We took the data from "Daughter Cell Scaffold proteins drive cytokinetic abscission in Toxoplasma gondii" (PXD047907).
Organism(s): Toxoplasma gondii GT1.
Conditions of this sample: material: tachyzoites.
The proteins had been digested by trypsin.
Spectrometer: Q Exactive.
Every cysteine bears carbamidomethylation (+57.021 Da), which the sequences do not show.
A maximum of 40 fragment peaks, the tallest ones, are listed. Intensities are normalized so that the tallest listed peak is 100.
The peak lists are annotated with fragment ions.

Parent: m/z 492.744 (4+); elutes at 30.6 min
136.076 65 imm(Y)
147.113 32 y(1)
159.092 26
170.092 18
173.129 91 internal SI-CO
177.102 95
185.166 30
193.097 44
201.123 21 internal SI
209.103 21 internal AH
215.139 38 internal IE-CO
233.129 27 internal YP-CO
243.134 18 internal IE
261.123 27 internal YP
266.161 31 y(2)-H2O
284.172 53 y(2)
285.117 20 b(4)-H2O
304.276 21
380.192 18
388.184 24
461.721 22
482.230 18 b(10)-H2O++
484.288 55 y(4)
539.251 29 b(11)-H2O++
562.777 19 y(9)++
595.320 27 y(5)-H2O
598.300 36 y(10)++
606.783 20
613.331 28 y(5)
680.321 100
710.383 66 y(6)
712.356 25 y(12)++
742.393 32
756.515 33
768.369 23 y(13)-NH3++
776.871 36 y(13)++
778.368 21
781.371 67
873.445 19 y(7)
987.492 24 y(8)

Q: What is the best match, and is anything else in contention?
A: GGTSIEDIAHNYPESIHK
Est. probability: 0.99